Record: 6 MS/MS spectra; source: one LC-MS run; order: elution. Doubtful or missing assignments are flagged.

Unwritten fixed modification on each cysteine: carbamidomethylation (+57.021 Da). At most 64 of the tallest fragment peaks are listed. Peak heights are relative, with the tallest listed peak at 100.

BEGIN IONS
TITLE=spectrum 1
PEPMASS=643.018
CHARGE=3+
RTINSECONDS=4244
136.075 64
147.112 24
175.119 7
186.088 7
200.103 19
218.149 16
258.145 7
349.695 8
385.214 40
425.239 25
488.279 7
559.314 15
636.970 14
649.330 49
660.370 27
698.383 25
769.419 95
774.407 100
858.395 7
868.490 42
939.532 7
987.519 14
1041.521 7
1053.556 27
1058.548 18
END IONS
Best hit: KLEQAQAVANVNTANVQK via the M+1 peak - 99%
Calculated monoisotopic mass: 1925.0330 Da
Share of listed intensity explained: 73%
Bonds covered: 10 of 17
Taxon: Pseudomonas putida
Fragment matches: 774.407 [y7], 769.419 [b7], 868.490 [b8], 385.214 [b7++], 660.370 [y6], 1053.556 [b10], 698.383 [b6], 147.112 [y1], 200.103 [int(QA)], 1058.548 [y10], 559.314 [y5], 987.519 [y9], 349.695 [b6++], 939.532 [b9], 1041.521 [y10-NH3], 488.279 [y4], 258.145 [y2-NH3], 186.088 [int(AN)]

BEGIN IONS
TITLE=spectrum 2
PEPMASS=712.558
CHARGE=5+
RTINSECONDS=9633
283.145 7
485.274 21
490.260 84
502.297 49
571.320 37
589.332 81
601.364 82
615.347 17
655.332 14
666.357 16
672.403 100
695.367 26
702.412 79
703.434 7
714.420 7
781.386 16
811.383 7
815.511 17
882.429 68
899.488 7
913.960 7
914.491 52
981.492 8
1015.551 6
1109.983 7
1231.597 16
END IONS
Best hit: LVTEGAHPSFRPDKDFVNCMGALTGGQAVQQVK via the M+1 peak - 45%; NVADDTVKGEFEVPRPQPLTGGAAQVTDYSLQR - 10%
Fragment matches for the first candidate: 672.403 [y6], 601.364 [y5], 502.297 [y4], 485.274 [y4-NH3], 1015.551 [y10]

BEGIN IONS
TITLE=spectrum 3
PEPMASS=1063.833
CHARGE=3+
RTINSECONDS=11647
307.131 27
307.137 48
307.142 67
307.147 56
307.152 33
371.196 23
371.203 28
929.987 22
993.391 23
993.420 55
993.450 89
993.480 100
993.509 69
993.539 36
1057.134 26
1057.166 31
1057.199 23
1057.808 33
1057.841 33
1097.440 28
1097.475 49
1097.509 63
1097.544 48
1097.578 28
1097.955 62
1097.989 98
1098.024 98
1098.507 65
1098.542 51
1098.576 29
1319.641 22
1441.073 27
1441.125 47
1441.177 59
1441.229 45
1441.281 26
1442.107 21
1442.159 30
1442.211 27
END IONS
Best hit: RVDAVHAEDPEALIRADMLEEFEQDCK via the M+3 peak - 60%
Fragment matches: 993.480 [b9], 307.142 [y2], 1097.509 [y18++], 1057.166 [prec-NH3+++], 371.203 [b3], 929.987 [b17++]

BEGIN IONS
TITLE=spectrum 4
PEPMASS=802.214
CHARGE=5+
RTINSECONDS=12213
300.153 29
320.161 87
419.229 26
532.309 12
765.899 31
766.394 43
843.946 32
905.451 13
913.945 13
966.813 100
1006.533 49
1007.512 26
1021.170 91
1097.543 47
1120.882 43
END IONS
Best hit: GYVVLIADLYGQSVRPSNADEAGVAMMPLKNDRGELR via the M+2 peak - 55%
Fragment matches: 966.813 [y27+++], 1021.170 [y28+++], 320.161 [b3], 766.394 [y13++ M+1], 1120.882 [y31+++], 843.946 [y15++], 765.899 [y13++], 300.153 [int(IAD)], 419.229 [b4], 532.309 [b5]

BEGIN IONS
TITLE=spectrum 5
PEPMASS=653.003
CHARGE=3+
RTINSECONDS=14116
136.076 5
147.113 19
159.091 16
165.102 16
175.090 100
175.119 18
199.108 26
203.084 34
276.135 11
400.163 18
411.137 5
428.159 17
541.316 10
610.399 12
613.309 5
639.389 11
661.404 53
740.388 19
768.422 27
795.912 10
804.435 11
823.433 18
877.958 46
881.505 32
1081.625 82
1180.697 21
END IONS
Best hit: AMFQN[Ammonia-loss]MAVSLIEHELIK - 70%
Fragment matches: 175.090 [a2], 1081.625 [y9], 877.958 [y15++], 203.084 [b2], 881.505 [y7], 768.422 [y6], 1180.697 [y10], 740.388 [y13++], 147.113 [y1], 428.159 [int(QN[Ammonia-loss]MA)], 276.135 [int(FQ)], 804.435 [y14++], 639.389 [y5], 795.912 [y14-NH3++], 541.316 [y9++]

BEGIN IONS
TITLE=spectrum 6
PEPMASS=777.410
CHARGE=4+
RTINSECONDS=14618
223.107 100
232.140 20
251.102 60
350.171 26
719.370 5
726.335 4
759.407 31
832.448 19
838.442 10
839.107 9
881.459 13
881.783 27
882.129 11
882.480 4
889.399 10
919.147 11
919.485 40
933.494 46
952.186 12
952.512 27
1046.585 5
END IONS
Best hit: SYVLEWIGERPLIDYSHLTLTLASDGR via the M+2 peak - 90%
Calculated monoisotopic mass: 3103.5978 Da
Share of listed intensity explained: 80%
Bonds covered: 9 of 26
Taxon: Pseudomonas putida
Fragment matches: 223.107 [a2], 251.102 [b2], 933.494 [y9], 919.485 [y24+++ M+1], 952.512 [y25+++ M+1], 350.171 [b3], 232.140 [y2], 832.448 [y8], 881.459 [y23+++], 952.186 [y25+++], 919.147 [y24+++], 838.442 [y22+++], 1046.585 [y10], 719.370 [y7]

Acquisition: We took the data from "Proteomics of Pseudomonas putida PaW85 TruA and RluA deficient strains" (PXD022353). The material is from Pseudomonas putida KT2440. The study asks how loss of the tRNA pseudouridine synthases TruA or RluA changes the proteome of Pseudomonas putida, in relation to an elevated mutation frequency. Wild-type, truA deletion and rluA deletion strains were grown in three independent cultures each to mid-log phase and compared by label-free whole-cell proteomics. The sample: strain: PaW85 (KT2440 isogenic); material: whole cells; genotype: rluA deletion; medium: M9 glucose + casamino acids; time: mid-log phase. Proteins were cut into peptides with trypsin. The mass spectrometer used for acquisition was LTQ Orbitrap XL.